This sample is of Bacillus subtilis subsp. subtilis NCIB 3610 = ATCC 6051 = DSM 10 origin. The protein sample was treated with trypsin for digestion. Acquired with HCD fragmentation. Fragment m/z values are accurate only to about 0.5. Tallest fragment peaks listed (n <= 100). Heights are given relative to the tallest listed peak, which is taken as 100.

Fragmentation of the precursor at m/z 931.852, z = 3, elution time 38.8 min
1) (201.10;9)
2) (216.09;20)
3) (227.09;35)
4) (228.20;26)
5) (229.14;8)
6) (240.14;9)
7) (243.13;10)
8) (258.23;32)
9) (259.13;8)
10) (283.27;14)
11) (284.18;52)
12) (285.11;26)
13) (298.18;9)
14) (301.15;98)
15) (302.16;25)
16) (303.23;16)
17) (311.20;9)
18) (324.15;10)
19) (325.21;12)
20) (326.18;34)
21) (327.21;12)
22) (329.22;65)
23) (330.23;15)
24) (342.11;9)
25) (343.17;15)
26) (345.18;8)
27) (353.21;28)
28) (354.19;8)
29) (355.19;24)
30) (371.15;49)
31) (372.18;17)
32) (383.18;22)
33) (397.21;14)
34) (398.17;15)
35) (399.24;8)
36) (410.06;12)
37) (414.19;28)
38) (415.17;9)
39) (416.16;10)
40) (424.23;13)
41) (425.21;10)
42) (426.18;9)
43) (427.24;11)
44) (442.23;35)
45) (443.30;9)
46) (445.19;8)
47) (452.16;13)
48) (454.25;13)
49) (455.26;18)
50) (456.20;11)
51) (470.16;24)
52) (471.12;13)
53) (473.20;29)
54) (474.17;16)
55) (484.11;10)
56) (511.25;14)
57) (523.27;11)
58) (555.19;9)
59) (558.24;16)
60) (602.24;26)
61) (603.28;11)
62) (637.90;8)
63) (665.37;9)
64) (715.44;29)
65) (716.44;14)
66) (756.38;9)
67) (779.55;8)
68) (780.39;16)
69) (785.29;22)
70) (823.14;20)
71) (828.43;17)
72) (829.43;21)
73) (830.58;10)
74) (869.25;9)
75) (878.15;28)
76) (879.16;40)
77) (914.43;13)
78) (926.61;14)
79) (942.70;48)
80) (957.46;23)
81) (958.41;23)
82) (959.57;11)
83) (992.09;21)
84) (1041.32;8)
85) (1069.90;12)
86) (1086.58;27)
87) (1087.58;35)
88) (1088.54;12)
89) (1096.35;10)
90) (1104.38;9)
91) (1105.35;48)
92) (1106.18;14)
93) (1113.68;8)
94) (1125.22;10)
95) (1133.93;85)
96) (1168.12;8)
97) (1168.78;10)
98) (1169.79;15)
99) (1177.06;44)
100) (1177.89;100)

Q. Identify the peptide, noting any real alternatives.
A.
#1 ASGLLSGPEVKPVTENKEELIEAVRK	almost certain

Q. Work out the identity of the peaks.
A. b4 = 329.22; y21 2+ = 1177.06; y24 3+ = 879.16; b21-H2O 2+ = 1087.58; b5 = 442.23; y6 = 715.44; y4 = 473.20; y15 2+ = 878.15; y9 = 1086.58; y5 = 602.24; y8 = 957.46; y14 2+ = 829.43; b3 = 216.09; y4-H2O = 455.26; y7 = 828.43; y2 = 303.23; y6 M+1 = 716.44; b6-H2O = 511.25; b5-H2O = 424.23; y5 M+1 = 603.28; b5 M+1 = 443.30

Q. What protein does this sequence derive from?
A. 6-phosphogluconate dehydrogenase, NADP(+)-dependent, decarboxylating (gndA, P80859), residues 299 to 324.

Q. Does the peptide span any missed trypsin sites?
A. After K17 and R25; 2 in total.